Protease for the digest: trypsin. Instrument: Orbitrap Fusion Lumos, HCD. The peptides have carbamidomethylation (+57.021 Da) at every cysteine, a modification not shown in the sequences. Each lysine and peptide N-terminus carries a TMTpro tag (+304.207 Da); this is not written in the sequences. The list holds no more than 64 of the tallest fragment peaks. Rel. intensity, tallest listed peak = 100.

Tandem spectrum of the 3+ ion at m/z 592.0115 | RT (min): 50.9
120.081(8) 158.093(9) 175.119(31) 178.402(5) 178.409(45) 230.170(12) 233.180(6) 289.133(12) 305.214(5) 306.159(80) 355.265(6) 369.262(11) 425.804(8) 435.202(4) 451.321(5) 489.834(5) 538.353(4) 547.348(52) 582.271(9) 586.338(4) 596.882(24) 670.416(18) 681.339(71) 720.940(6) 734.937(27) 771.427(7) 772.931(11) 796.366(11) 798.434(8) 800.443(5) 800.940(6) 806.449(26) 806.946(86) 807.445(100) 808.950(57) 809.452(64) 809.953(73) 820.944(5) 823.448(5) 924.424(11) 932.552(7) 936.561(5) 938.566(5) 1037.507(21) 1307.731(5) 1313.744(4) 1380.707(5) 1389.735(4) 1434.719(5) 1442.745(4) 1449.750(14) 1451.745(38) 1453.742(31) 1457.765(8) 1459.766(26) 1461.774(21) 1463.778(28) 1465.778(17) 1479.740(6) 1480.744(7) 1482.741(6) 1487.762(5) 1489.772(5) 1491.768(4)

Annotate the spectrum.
{"175.119": "y1", "306.159": "y2", "435.202": "y3", "582.271": "y4", "681.339": "y5", "796.366": "y6", "924.424": "y7", "1037.507": "y8", "369.262": "b1++", "425.804": "b2++", "489.834": "b3++", "547.348": "b4++", "596.882": "b5++", "670.416": "b6++", "734.937": "b7++", "158.093": "y1-NH3", "289.133": "y2-NH3", "586.338": "p-NH3+++", "120.081": "imm F", "305.214": "whole tag"}

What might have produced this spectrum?
KLQDVFEMR (0.99)

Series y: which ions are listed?
y1, y2, y3, y4, y5, y6, y7 and y8.

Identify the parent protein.
Bromodomain-containing protein 4 (BRD4, O60885), residues 445 to 453 (not unique: other genes encoding it, 1).

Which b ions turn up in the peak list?
b1, b2, b3, b4, b5, b6 and b7.

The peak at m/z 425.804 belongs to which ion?
At m/z 425.804: b2++, corresponding to the first 2 residues (KL), charge 2+.